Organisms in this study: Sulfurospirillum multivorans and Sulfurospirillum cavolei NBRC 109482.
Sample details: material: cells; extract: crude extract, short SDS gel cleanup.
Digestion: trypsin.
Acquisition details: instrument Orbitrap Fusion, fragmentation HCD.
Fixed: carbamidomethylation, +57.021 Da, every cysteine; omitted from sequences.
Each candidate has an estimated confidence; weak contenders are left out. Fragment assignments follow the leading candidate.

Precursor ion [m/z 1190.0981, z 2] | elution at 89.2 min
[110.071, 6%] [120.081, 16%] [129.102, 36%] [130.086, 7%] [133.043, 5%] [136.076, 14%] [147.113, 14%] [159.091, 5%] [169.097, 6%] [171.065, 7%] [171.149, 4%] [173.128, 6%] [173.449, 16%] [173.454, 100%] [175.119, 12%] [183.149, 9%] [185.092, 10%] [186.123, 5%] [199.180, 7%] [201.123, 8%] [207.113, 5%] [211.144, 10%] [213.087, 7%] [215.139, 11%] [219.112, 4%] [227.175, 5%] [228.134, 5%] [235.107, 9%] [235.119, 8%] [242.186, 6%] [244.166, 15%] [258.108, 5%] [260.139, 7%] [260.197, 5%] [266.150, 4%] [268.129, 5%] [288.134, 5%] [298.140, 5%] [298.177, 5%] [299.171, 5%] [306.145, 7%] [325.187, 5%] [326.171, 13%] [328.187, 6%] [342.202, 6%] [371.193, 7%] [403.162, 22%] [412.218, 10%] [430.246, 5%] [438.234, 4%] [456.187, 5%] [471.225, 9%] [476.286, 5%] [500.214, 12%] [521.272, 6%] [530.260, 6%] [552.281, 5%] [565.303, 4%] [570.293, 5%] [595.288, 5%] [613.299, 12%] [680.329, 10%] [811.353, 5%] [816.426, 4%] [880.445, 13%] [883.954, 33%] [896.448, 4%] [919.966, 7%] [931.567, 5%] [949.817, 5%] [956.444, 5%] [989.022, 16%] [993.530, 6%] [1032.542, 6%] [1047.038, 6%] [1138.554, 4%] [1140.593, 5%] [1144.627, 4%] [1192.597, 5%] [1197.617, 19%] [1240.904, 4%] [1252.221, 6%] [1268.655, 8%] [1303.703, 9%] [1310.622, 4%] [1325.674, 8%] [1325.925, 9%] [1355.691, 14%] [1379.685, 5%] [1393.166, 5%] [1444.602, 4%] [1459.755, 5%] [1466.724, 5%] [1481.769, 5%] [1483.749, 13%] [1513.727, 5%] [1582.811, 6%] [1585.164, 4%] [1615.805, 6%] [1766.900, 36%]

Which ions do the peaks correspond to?
y(1) = 147.113, y(5) = 565.303, y(6) = 680.329, y(8) = 880.445, y(9) = 993.530, y(10) = 1140.593, y(11) = 1197.617, y(12) = 1268.655, y(13) = 1355.691, y(14) = 1483.749, y(15) = 1582.811, y(17) = 1766.900, y(17) 2+ = 883.954, y(19) 2+ = 989.022, b(2) = 288.134, b(3) = 403.162, b(4) = 500.214, b(5) = 613.299, b(8) = 896.448, y(1)-H2O = 129.102, y(1)-NH3 = 130.086, y(14)-NH3 = 1466.724, b(5)-H2O = 595.288, a(2) = 260.139, internal LPS = 298.177, internal DPL = 326.171, internal VDL = 328.187, internal PSVQ = 412.218, internal PSVQSA = 570.293, Imm-F = 120.081, Imm-W = 159.091

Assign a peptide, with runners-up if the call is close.
TWDPLPSVQSAGFITVDLSSMK (99%)

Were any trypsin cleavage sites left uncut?
Count: 0.